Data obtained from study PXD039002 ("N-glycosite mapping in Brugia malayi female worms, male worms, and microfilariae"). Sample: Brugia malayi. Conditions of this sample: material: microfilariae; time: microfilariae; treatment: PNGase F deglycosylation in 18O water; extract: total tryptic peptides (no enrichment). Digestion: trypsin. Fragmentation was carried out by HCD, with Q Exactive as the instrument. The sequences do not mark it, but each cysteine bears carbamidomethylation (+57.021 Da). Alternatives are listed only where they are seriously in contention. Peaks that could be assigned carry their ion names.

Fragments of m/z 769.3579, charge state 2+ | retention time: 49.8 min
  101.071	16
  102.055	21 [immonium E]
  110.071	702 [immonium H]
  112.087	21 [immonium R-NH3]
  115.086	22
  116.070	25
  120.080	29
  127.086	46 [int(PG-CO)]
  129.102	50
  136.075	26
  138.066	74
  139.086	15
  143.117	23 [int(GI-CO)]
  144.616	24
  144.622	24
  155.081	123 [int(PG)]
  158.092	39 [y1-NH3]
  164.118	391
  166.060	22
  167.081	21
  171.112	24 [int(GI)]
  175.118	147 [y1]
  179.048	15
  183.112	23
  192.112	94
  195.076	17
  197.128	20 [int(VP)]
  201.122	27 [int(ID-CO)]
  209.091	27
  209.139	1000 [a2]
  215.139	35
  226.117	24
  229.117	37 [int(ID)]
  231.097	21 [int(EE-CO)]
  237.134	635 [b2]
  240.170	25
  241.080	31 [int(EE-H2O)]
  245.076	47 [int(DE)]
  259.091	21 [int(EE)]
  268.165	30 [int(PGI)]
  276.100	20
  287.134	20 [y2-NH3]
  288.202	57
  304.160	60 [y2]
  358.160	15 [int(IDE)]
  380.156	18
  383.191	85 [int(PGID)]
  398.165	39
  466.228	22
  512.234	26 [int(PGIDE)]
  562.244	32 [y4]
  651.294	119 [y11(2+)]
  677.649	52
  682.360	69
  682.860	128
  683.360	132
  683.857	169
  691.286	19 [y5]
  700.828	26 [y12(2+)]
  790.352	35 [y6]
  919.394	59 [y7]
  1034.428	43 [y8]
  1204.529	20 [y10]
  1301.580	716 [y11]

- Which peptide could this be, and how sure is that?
  HVPGIDEVEEEER (high, 99%)